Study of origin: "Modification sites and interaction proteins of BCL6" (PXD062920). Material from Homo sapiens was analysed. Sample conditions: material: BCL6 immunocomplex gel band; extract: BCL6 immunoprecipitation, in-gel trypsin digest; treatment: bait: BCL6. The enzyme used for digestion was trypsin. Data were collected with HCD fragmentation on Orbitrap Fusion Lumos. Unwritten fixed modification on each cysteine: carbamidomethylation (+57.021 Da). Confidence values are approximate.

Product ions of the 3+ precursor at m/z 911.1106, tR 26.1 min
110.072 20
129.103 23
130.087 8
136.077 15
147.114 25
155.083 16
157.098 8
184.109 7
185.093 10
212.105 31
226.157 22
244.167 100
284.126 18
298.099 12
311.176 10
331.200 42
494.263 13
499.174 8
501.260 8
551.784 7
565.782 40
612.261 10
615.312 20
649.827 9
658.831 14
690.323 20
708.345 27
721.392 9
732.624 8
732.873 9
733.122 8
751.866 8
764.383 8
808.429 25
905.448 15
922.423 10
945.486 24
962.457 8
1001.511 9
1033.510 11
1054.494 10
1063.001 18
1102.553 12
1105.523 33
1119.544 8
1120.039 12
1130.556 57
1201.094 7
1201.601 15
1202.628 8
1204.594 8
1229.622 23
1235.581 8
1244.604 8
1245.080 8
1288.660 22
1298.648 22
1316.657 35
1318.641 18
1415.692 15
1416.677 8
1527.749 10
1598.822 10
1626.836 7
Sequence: PGEYSRPTLEVSPNVCHSNIYSPK, 99%
Modified residues: only the fixed ones; Calculated mass: 2730.3072 Da; Error: +1.0 ppm; Share of listed intensity explained: 90%; Backbone bonds with an ion: 18 of 23; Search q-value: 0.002; From protein: B-cell lymphoma 6 protein (BCL6, P41182); Position in protein: 239-262; Protein's organism: Homo sapiens; Cleavage: one end was not made by the enzyme
Peaks accounted for: 110.072 is Imm-H; 129.103 is y1-H2O; 130.087 is y1-NH3; 136.077 is Imm-Y; 147.114 is y1; 155.083 is b2; 157.098 is y3-H2O 2+; 184.109 is internal-PN-CO; 185.093 is internal-SP; 212.105 is internal-PN; 226.157 is y2-H2O; 244.167 is y2; 284.126 is b3; 298.099 is internal-CH; 311.176 is internal-PNV; 331.200 is y3; 494.263 is y4; 499.174 is internal-CHSN; 501.260 is b9 2+; 565.782 is b10 2+; 615.312 is b11 2+; 649.827 is b12-H2O 2+; 658.831 is b12 2+; 690.323 is b6; 708.345 is y12 2+; 721.392 is y6; 751.866 is y13 2+; 764.383 is b14 2+; 808.429 is y7; 905.448 is parent-NH3 3+; 945.486 is y8; 962.457 is b17 2+; 1001.511 is b9; 1054.494 is b19-NH3 2+; 1063.001 is b19 2+; 1102.553 is a10; 1105.523 is y9; 1119.544 is b20 2+; 1120.039 is b20 2+ isotope; 1130.556 is b10; 1204.594 is y10; 1229.622 is b11; 1235.581 is b22-H2O 2+; 1244.604 is b22 2+; 1288.660 is a12; 1298.648 is b12-H2O; 1316.657 is b12; 1318.641 is y11; 1415.692 is y12; 1527.749 is b14; 1598.822 is a15; 1626.836 is b15